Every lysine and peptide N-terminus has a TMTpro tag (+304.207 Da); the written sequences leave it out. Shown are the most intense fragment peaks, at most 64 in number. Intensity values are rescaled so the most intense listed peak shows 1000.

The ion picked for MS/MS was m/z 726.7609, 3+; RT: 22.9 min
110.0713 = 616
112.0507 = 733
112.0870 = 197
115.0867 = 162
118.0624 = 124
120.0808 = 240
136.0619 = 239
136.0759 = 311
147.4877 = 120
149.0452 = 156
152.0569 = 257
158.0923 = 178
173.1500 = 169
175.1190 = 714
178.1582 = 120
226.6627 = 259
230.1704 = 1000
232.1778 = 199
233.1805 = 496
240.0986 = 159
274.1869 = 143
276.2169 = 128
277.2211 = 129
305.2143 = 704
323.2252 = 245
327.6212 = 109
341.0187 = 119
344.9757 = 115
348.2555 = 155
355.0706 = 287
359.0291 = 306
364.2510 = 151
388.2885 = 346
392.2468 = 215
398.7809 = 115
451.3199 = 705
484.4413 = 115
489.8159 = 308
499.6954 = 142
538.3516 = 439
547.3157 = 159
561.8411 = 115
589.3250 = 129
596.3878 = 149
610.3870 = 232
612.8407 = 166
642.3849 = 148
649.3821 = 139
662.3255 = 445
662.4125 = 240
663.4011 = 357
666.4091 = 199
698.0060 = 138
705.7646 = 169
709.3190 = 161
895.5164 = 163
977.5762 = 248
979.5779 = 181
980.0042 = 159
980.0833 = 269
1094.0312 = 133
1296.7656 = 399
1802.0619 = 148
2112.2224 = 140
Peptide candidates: {"SKM(ox)AIQTQQSK": "90%"}
PTMs: oxidation on M3
Calculated mass: 2177.2660 Da
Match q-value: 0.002
Protein match: Mitochondrial import receptor subunit TOM40 homolog (TOMM40, O96008)
Position in protein: 174-184
Organism: Homo sapiens
Observed mass: 2177.261 Da
Residues the ladder does not order: K2-Q6, T7-Q8
Peak annotations:
  305.21 cleaved tag
  364.25 a1
  392.25 b1
  451.32 y1
  538.35 y2
  642.38 b6++
  649.38 y3-NH3
  666.41 y3
  895.52 y5

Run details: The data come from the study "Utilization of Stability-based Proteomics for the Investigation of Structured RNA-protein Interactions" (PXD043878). The biological material was derived from Homo sapiens. Experimental condition: strain: LNCaP; material: nuclear lysate. Digested with trypsin. How were the spectra acquired? On Orbitrap Exploris 480, using HCD.